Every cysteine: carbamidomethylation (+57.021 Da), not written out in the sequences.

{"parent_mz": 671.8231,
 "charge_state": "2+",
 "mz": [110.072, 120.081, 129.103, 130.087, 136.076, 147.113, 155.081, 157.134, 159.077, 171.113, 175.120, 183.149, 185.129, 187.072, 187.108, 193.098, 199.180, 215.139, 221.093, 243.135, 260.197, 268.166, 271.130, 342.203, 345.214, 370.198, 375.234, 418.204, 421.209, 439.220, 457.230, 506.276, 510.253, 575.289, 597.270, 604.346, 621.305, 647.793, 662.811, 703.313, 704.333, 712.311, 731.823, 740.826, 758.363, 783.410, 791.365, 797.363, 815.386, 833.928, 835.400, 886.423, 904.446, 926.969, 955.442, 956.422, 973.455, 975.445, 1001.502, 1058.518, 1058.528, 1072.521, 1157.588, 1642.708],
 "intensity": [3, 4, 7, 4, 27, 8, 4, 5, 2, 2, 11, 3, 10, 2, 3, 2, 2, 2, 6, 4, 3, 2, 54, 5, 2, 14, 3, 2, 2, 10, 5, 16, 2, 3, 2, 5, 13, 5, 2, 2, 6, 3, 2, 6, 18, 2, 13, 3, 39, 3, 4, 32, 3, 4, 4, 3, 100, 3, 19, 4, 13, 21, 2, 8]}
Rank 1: [Formyl]-ELVSAGHDMSLR
Confidence in the match: 0.90
Calculated monoisotopic mass: 1341.6347 Da
Precursor error: -2.3 ppm
Share of listed intensity explained: 64%
Bonds covered: 9 of 11
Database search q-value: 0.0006
Source protein: PRO11 (pro11, A0A8S8ZGG8)
Residues: 784-795
Species: Sordaria macrospora
Residues the ladder does not order: E1-L2, S10-L11
Ions assigned: 973.455 (y9); 271.130 (b2); 815.386 (y7); 886.423 (y8); 1072.521 (y10); 758.363 (y6); 506.276 (y4); 370.198 (b3); 621.305 (y5); 175.120 (y1); 439.220 (b4-18); 704.333 (b7-18); 342.203 (a3); 457.230 (b4); 243.135 (a2); 955.442 (y9-18); 375.234 (y3); 956.422 (y9-17); 110.072 (imm H); 187.108 (int(VS)); 510.253 (b5-18); 159.077 (int(SA))

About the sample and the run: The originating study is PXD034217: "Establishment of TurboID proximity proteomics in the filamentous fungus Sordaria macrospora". Sample from Sordaria macrospora. Sample conditions: material: mycelium; medium: Sordaria Westergaard's medium with 50 nM biotin and 40 mg/L arginine; time: 4 days growth; treatment: biotin boost 10 µM, 30 min; extract: biotin affinity purification (Strep-Tactin). Peptides were produced with trypsin as the protease. Data were collected on Q Exactive HF. Peaks come from MaxQuant's processed lists, in which most multiply charged fragments are given as 1+.